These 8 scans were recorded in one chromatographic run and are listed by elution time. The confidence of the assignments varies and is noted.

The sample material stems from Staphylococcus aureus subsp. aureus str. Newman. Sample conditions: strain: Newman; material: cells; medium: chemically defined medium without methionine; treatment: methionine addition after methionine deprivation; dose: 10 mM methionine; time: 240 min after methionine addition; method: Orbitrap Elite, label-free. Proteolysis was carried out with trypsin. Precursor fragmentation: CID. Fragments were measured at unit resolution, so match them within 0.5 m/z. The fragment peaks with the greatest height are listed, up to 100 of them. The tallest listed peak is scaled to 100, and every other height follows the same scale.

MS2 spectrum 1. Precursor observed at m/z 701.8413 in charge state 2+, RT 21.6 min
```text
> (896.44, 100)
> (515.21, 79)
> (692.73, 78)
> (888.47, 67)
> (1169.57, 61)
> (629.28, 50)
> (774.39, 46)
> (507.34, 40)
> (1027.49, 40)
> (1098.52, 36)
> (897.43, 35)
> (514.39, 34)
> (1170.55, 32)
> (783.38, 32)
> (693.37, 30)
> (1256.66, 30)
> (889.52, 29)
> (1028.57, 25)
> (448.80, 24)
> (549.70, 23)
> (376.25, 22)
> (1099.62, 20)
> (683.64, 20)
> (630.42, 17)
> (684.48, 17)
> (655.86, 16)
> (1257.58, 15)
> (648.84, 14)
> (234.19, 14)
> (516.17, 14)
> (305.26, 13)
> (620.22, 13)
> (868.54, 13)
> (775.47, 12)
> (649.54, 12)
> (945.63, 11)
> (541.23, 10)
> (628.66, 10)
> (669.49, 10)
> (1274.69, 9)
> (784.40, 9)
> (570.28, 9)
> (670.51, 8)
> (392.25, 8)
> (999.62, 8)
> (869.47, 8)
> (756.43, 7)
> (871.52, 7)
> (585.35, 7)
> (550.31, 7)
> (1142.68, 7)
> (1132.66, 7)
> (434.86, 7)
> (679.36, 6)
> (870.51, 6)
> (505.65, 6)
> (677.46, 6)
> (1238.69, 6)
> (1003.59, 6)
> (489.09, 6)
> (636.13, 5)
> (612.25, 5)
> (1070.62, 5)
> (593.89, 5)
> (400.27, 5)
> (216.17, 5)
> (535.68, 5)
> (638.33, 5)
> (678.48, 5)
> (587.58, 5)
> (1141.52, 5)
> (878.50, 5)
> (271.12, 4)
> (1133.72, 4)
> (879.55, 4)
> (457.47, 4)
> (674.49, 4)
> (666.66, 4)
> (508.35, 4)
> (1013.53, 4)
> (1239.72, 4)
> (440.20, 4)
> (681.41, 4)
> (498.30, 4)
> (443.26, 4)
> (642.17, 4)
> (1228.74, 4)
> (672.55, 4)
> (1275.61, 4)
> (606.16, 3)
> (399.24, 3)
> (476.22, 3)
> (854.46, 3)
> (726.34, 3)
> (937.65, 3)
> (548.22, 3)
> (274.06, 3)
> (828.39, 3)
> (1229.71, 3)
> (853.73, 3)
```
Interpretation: (+57.02)-GREDNPGIMAASK
Confidence: likely
Close rivals: none in contention
Identified fragments: 216.17: y2-H2O, 234.19: y2, 271.12: b2, 305.26: y3, 376.25: y4, 392.25: b7 2+, 400.27: b3, 448.80: b8 2+, 498.30: b4-NH3, 507.34: y5, 508.35: y5 M+1, 514.39: b9 2+, 515.21: b4, 516.17: b4 M+1, 612.25: b5-NH3, 620.22: y6, 629.28: b5, 630.42: b5 M+1, 677.46: y7, 692.73: prec-H2O 2+, 726.34: b6, 756.43: y8-H2O, 774.39: y8, 775.47: y8 M+1, 783.38: b7, 784.40: b7 M+1, 871.52: y9-NH3, 878.50: b8-H2O, 888.47: y9, 889.52: y9 M+1, 896.44: b8, 897.43: b8 M+1, 1003.59: y10, 1027.49: b9, 1028.57: b9 M+1, 1098.52: b10, 1099.62: b10 M+1, 1132.66: y11, 1133.72: y11 M+1, 1141.52: a11, 1169.57: b11, 1170.55: b11 M+1, 1256.66: b12, 1257.58: b12 M+1

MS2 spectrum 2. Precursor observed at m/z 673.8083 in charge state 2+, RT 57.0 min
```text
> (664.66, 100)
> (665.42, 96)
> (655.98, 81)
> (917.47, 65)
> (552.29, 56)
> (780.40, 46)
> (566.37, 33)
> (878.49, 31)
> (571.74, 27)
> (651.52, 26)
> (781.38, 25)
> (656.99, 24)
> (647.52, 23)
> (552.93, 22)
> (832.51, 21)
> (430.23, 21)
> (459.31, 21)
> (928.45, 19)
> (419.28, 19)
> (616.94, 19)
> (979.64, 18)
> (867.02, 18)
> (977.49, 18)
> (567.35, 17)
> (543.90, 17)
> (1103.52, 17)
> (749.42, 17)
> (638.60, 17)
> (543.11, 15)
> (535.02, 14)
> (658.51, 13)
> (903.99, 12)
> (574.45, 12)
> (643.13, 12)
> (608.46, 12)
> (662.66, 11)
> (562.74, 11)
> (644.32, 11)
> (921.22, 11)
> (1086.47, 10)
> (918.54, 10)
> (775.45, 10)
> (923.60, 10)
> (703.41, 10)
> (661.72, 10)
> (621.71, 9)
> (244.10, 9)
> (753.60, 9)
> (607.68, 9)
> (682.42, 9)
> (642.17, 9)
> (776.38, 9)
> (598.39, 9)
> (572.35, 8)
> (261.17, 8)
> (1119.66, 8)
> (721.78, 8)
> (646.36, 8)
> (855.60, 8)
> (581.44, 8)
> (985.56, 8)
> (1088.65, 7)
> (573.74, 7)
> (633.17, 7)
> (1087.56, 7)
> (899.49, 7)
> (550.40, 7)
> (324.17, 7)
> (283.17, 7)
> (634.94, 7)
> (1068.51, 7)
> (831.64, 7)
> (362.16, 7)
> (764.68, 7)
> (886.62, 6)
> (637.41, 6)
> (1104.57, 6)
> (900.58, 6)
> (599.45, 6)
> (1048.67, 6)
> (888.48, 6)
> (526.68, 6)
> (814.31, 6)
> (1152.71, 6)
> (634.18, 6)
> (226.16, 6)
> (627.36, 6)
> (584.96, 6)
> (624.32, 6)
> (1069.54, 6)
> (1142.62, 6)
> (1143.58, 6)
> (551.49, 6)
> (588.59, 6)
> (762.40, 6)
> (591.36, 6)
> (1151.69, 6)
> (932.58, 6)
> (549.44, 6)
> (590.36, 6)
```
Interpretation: no peptide assigned

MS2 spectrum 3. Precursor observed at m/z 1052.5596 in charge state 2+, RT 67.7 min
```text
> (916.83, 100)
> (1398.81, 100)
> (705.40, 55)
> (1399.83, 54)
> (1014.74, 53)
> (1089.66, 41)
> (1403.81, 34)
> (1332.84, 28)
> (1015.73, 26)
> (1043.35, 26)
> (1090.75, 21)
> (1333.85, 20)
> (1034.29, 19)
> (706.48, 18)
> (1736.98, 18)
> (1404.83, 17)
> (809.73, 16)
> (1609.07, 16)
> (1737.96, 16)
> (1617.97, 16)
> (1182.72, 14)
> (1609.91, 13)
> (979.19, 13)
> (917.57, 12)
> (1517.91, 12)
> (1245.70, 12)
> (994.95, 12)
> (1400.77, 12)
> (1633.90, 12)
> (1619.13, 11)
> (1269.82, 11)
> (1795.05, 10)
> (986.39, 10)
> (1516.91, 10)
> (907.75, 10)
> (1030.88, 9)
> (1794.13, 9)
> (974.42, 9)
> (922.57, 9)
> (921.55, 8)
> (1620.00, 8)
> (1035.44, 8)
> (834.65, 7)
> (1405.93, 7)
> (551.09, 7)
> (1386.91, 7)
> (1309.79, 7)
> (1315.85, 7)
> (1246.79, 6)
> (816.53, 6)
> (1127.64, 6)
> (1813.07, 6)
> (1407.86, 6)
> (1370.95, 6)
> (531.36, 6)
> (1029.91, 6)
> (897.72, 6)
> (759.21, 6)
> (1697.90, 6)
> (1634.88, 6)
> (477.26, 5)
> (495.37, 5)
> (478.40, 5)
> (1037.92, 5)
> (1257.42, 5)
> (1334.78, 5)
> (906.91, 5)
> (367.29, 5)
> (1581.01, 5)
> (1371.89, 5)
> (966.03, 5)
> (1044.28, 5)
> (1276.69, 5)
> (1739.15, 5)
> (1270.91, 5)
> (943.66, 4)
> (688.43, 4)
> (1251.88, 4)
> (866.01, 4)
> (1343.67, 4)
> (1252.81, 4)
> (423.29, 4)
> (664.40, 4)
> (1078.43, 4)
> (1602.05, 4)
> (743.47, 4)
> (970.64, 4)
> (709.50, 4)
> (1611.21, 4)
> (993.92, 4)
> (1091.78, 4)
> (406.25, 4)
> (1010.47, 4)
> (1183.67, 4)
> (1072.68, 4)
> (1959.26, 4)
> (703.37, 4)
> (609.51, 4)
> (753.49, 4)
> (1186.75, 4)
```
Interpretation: VGDTITLASRPASEPLQGYK picked at isotope +1
Confidence: near certain
Close rivals: none in contention
Identified fragments: 367.29: y3, 477.26: y4-H2O, 495.37: y4, 688.43: y6-NH3, 705.40: y6, 706.48: y6 M+1, 743.47: a8, 753.49: b8-H2O, 809.73: y15 2+, 816.53: y7-H2O, 834.65: y7, 866.01: y16 2+, 907.75: y17-H2O 2+, 916.83: y17 2+, 921.55: y8, 974.42: y18 2+, 979.19: b19 2+, 1014.74: b10, 1015.73: b10 M+1, 1043.35: prec-H2O 2+, 1072.68: y10-NH3, 1089.66: y10, 1090.75: y10 M+1, 1182.72: b12, 1183.67: b12 M+1, 1245.70: y11, 1246.79: y11 M+1, 1251.88: b13-H2O, 1269.82: b13, 1270.91: b13 M+1, 1315.85: y12-NH3, 1332.84: y12, 1333.85: y12 M+1, 1398.81: b14, 1399.83: b14 M+1, 1403.81: y13, 1404.83: y13 M+1, 1516.91: y14, 1581.01: a16, 1609.07: b16, 1609.91: b16 M+1, 1617.97: y15, 1619.13: y15 M+1, 1736.98: b17, 1737.96: b17 M+1, 1794.13: b18, 1795.05: b18 M+1

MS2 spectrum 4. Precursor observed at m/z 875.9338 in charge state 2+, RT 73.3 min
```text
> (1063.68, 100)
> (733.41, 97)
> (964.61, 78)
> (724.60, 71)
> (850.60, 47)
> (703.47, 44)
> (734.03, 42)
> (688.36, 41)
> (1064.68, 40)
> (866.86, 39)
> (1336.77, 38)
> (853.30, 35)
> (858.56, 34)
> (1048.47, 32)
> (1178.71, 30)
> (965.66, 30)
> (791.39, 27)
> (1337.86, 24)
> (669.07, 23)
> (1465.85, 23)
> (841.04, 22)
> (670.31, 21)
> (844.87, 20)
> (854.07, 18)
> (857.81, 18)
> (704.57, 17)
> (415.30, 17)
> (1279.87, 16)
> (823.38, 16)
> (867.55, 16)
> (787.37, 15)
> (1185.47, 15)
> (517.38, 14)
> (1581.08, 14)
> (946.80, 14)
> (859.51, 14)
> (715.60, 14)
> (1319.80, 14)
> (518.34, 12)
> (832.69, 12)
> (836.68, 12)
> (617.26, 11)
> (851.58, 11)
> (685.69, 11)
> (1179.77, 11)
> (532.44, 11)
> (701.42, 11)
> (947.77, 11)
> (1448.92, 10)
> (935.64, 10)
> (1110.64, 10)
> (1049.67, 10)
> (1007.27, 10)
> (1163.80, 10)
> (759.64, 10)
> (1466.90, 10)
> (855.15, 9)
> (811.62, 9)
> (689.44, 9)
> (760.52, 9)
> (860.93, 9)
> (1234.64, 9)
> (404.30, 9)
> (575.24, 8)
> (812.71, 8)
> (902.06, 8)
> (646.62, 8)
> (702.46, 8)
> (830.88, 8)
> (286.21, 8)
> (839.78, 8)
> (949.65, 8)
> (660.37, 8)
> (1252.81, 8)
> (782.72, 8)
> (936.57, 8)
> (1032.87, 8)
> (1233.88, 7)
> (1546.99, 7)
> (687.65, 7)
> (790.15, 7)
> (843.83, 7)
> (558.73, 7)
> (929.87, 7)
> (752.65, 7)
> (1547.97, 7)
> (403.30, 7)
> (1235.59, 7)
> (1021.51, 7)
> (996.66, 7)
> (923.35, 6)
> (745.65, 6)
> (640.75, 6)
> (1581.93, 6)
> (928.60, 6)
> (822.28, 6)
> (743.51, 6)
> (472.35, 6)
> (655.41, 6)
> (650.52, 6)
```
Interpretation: (+57.02)-IDEGTDVNFGELTRK
Confidence: very likely
Close rivals: none in contention
Identified fragments: 286.21: b2, 404.30: y3, 415.30: b3, 472.35: b4, 517.38: y4, 532.44: y9 2+, 660.37: a6, 669.07: y12 2+, 688.36: b6, 689.44: b6 M+1, 703.47: y6, 704.57: y6 M+1, 724.60: y13-H2O 2+, 733.41: y13 2+, 787.37: b7, 850.60: y7, 851.58: y7 M+1, 866.86: prec-H2O 2+, 964.61: y8, 965.66: y8 M+1, 1048.47: b9, 1063.68: y9, 1064.68: y9 M+1, 1178.71: y10, 1179.77: y10 M+1, 1234.64: b11, 1235.59: b11 M+1, 1279.87: y11, 1336.77: y12, 1337.86: y12 M+1, 1465.85: y13, 1466.90: y13 M+1

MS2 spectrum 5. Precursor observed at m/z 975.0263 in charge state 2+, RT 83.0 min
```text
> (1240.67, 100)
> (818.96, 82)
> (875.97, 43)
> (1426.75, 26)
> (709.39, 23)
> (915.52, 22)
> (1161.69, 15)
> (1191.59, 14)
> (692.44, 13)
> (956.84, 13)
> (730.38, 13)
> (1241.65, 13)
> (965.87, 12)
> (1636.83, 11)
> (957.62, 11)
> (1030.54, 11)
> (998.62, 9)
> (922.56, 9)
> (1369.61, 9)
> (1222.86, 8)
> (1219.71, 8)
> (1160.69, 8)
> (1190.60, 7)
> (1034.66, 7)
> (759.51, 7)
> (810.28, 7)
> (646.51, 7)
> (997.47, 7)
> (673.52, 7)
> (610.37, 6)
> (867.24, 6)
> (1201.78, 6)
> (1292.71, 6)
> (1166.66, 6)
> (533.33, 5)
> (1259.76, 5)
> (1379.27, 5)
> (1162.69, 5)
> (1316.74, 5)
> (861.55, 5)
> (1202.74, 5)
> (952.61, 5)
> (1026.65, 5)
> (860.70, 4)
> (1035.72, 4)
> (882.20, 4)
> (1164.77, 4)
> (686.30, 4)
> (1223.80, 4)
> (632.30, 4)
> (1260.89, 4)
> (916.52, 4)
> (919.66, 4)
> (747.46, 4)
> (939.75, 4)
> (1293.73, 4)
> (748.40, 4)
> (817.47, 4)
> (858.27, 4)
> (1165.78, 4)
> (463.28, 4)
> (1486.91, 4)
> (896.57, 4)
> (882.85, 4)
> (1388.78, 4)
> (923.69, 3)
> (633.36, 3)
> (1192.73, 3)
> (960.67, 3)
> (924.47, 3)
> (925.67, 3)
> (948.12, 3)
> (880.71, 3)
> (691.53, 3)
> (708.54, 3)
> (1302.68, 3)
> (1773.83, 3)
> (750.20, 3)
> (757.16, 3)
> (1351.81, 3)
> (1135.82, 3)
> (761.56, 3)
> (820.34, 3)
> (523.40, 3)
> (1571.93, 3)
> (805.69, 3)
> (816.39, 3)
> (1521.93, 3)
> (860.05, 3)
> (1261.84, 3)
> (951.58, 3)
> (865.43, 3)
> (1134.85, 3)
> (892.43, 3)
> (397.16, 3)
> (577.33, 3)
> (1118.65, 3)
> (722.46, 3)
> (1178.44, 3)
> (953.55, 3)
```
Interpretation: VVNPLGQ(+0.98)PIDGQGPINTTK
Confidence: near certain
Close rivals: none in contention
Identified fragments: 463.28: y4, 523.40: b5, 673.52: y6, 692.44: b7-NH3, 709.39: b7, 730.38: y7, 818.96: y16 2+, 875.97: y17 2+, 915.52: y9, 916.52: y9 M+1, 919.66: b9, 965.87: prec-H2O 2+, 1030.54: y10, 1034.66: b10, 1035.72: b10 M+1, 1191.59: a12, 1219.71: b12, 1240.67: y12, 1241.65: y12 M+1, 1369.61: y13, 1426.75: y14, 1486.91: b15, 1636.83: y16

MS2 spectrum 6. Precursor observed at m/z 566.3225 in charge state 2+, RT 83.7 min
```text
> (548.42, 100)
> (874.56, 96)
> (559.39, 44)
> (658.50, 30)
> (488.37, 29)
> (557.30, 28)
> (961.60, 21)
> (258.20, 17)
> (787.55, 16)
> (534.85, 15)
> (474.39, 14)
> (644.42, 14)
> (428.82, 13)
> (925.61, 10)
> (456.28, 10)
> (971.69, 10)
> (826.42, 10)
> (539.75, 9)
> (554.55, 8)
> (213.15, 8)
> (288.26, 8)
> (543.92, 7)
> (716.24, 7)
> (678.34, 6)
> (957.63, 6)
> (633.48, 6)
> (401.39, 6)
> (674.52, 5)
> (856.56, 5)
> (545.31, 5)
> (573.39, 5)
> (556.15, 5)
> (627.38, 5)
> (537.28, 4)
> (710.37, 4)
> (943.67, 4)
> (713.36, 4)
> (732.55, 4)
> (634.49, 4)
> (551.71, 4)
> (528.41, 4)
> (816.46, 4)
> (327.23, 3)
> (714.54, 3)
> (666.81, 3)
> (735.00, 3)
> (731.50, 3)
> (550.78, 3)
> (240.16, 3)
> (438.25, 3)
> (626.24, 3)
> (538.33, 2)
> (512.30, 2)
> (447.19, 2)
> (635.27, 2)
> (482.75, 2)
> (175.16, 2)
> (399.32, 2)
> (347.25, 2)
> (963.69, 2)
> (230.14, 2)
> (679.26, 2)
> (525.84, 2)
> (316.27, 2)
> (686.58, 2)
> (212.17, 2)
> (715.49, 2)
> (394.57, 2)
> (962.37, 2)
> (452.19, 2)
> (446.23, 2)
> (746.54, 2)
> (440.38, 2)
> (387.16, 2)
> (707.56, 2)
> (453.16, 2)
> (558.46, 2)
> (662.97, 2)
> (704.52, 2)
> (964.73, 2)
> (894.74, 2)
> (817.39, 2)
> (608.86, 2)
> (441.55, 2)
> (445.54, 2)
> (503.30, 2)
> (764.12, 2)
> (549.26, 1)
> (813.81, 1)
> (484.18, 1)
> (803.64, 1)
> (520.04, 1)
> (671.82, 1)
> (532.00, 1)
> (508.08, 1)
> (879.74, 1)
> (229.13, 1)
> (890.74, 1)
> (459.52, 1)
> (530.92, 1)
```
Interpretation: (+57.02)-LSSEVASILR
Confidence: likely
Close rivals: none in contention
Identified fragments: 175.16: y1, 230.14: a2, 240.16: b2-H2O, 258.20: b2, 288.26: y2, 327.23: b3-H2O, 401.39: y3, 428.82: y8-H2O 2+, 456.28: b4-H2O, 474.39: b4, 488.37: y4, 545.31: a5, 557.30: prec-H2O 2+, 559.39: y5, 573.39: b5, 644.42: b6, 658.50: y6, 713.36: b7-H2O, 731.50: b7, 787.55: y7, 816.46: a8, 826.42: b8-H2O, 856.56: y8-H2O, 874.56: y8, 943.67: y9-H2O, 957.63: b9, 961.60: y9

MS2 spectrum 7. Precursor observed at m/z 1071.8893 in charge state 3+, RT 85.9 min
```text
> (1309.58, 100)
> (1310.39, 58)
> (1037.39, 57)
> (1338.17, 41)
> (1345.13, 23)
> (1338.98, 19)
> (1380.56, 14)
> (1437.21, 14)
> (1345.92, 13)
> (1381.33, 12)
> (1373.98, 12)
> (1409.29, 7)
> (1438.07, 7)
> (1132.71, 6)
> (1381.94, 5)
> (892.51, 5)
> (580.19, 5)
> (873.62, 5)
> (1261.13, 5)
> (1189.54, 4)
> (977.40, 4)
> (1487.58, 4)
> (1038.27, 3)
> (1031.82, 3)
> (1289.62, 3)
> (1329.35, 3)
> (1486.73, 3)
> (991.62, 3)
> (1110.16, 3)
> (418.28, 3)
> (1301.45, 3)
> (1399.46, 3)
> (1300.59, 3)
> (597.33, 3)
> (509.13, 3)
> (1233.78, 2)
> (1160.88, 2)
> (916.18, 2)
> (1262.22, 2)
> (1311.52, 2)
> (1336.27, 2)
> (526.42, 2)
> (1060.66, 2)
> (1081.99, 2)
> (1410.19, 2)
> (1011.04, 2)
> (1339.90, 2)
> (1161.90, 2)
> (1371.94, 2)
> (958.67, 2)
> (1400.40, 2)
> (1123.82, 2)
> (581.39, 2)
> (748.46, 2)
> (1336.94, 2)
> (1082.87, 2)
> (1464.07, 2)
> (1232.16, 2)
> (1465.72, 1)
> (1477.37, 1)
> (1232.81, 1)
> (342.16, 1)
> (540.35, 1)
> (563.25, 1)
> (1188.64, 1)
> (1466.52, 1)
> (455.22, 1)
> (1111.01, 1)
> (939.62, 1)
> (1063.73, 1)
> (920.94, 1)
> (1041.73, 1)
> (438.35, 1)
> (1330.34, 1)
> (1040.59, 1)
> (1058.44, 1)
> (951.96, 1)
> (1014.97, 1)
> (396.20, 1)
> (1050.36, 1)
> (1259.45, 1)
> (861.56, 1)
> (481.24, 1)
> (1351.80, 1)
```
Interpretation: (+57.02)-GQVLAAPGSITPHTEFKAEVYVLSKDEGGR
Confidence: toss-up
Close rivals: none in contention
Identified fragments: 418.28: y4, 526.42: b5, 597.33: b6, 1037.39: b20-H2O 2+, 1233.78: b23 2+, 1309.58: y24 2+, 1345.13: y25 2+, 1380.56: y26 2+, 1437.21: y27 2+

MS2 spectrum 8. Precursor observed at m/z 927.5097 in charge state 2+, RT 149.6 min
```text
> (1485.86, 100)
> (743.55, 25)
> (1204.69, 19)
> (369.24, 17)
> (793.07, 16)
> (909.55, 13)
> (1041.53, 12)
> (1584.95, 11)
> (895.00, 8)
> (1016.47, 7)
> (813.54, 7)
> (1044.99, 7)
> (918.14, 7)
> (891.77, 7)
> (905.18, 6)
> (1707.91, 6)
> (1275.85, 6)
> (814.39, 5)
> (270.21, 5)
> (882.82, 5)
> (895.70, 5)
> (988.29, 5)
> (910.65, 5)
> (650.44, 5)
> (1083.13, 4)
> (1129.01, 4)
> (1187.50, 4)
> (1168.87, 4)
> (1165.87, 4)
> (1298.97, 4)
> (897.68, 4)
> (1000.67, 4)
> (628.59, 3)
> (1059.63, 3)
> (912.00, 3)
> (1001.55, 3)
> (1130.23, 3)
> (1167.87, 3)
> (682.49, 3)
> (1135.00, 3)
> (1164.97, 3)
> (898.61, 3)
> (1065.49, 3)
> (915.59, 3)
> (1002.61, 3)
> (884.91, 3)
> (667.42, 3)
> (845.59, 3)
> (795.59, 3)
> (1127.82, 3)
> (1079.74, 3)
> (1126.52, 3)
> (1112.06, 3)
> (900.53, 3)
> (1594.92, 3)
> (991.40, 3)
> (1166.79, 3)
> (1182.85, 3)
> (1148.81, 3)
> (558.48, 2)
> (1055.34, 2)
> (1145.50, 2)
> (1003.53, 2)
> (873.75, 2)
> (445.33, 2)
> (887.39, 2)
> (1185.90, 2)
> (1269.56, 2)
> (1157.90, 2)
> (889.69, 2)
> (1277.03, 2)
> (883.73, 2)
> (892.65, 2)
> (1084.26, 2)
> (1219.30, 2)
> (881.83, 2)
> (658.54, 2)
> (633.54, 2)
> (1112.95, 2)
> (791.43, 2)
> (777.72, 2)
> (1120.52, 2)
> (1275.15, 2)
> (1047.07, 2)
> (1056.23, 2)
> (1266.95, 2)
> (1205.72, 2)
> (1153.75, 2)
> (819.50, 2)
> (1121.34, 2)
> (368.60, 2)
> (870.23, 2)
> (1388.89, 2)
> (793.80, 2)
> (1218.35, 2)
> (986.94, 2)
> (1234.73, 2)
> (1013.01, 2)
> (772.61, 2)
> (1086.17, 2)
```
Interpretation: (+57.02)-VLVPLAYINFDEYIK
Confidence: likely
Close rivals: none in contention
Identified fragments: 270.21: b2, 369.24: b3, 650.44: b6, 667.42: y5, 743.55: y12 2+, 793.07: y13 2+, 795.59: b7-H2O, 813.54: b7, 814.39: y6, 909.55: b8-NH3, 910.65: b8-NH3 M+1, 1041.53: y8, 1204.69: y9, 1205.72: y9 M+1, 1485.86: y12, 1584.95: y13, 1594.92: b13, 1707.91: b14